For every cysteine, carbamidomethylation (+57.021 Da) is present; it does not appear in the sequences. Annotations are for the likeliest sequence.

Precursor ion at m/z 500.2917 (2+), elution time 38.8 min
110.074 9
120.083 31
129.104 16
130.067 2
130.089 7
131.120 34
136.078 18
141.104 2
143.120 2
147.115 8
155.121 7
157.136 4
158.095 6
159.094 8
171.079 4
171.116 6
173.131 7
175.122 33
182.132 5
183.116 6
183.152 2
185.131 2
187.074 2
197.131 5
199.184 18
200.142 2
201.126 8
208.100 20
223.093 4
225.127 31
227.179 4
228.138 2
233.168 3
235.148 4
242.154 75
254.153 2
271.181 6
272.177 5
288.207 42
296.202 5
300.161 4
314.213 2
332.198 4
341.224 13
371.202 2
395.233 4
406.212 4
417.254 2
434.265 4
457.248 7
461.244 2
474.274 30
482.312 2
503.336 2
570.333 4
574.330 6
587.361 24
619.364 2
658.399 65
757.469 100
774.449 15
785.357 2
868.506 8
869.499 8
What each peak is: 143.120 -> int VA-CO, 157.136 -> int AL-CO, 158.095 -> y1-NH3, 171.116 -> int VA, 175.122 -> y1, 185.131 -> int AL, 187.074 -> int GE, 200.142 -> int QV-CO, 225.127 -> b2-NH3, 228.138 -> int QV, 242.154 -> b2, 271.181 -> y2-NH3, 288.207 -> y2, 300.161 -> int LGE, 341.224 -> b3, 395.233 -> b4-NH3, 417.254 -> y3, 434.265 -> y8-H2O++, 457.248 -> y4-NH3, 474.274 -> y4, 570.333 -> y5-NH3, 587.361 -> y5, 658.399 -> y6, 757.469 -> y7, 868.506 -> y8-NH3
Possible identities:
1) LQVALGELR at M+1	90%
Molecular formula: C44H79N13O13
Monoisotopic mass: 997.5920 Da
Intensity explained: 62%
Cleavages seen: 7 of 8
Taxon: Homo sapiens
Precursor neutral mass: 998.569 Da (M+1 peak)

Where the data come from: Species sampled: Homo sapiens. Digestion protease: trypsin. Fragmentation method: HCD.